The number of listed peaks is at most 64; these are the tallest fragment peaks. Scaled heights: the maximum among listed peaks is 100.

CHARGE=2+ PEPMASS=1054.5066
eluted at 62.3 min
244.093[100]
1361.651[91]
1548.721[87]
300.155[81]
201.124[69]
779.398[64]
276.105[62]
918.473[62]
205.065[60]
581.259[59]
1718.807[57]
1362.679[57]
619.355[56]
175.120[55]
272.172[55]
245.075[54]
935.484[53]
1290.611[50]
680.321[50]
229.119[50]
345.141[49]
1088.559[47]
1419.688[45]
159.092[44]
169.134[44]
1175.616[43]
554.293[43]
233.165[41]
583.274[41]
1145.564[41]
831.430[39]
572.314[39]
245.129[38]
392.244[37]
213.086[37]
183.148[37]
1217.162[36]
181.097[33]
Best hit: LFEGLEEDSGLSPDTFVPR [probable]
Modifications: none; Theoretical neutral mass: 2107.0110 Da; Precursor mass error: -5.8 ppm; Explained intensity: 36%; Cleavages seen: 11 of 18; Observed mass: 2106.999 Da
Explained peaks: 1548.721 (y14), 300.155 (internal EGL), 918.473 (y8), 1718.807 (y16), 619.355 (y5), 175.120 (y1), 272.172 (y2), 1290.611 (y12), 1088.559 (y10), 1419.688 (y13), 1175.616 (y11), 233.165 (a2), 831.430 (y7)

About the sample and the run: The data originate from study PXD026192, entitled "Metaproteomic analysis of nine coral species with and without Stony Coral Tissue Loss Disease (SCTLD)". Sample details: organism: Pseudodiploria clivosa; material: coral nubbin (tissue with skeleton). Enzymatic digestion was performed using trypsin. Tandem mass spectra were obtained on Orbitrap Fusion Lumos.